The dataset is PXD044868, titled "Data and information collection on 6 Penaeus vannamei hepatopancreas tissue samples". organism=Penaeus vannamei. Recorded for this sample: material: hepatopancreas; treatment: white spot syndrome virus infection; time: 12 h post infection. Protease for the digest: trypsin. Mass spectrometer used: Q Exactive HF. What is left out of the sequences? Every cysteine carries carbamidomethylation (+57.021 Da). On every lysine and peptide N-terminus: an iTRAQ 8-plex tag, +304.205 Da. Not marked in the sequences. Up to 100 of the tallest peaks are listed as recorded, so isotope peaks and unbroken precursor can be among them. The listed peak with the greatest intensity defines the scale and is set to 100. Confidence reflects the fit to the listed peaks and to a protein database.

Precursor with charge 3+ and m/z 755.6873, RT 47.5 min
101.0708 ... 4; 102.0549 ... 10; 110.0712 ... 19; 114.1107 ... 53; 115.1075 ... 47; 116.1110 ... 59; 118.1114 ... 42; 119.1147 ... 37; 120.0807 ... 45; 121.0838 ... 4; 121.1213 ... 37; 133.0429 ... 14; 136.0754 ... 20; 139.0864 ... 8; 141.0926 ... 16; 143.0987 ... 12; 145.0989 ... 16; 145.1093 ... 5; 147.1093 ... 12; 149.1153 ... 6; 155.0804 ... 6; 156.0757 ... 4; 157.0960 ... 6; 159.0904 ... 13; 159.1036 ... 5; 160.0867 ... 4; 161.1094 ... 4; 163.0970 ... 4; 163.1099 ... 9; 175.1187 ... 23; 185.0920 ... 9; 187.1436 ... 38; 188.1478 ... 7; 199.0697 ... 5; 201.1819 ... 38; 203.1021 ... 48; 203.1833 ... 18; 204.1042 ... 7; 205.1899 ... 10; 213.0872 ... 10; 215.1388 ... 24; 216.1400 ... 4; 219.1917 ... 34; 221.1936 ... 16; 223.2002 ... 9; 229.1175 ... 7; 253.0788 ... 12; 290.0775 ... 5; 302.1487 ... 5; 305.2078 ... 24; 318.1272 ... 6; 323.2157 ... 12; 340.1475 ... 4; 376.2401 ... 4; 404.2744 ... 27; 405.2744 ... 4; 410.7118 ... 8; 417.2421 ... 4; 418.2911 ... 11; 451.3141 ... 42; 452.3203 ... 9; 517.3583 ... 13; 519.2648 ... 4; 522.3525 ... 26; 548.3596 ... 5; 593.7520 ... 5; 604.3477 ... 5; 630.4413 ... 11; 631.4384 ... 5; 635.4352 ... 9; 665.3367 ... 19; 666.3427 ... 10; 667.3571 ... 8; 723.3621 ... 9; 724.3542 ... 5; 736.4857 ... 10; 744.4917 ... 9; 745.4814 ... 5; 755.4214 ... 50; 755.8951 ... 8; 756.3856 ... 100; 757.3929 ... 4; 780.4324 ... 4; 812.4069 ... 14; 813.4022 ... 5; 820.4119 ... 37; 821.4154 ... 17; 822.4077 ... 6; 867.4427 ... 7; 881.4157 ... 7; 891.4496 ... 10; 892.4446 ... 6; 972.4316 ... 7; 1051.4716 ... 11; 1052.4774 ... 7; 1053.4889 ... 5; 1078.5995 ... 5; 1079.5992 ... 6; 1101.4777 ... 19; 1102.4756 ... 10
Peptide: TSGDFCELCAPGFVMNR [0.99]
PTMs: only the fixed ones
Precursor mass error: +3.1 ppm
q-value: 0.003
Source protein: Putative basement membrane-specific heparan sulfate proteoglycan core protein isoform X11 (C7M84_005268, A0A3R7SUV3)
Neutral mass: 2264.040 Da
Specificity: one end was not made by the enzyme
Annotation:
102.0549  Imm-E
114.1107  reporter ion
115.1075  reporter ion
116.1110  reporter ion
118.1114  reporter ion
119.1147  reporter ion
121.1213  reporter ion
133.0429  Imm-C(cam)
175.1187  y1
410.7118  y7++
519.2648  y4
665.3367  b4
666.3427  b4 13C
723.3621  y6
812.4069  b5
820.4119  y7
821.4154  y7 13C
891.4496  y8
972.4316  b6
1051.4716  y9
1052.4774  y9 13C
1053.4889  y9 13C2
1101.4777  b7
1102.4756  b7 13C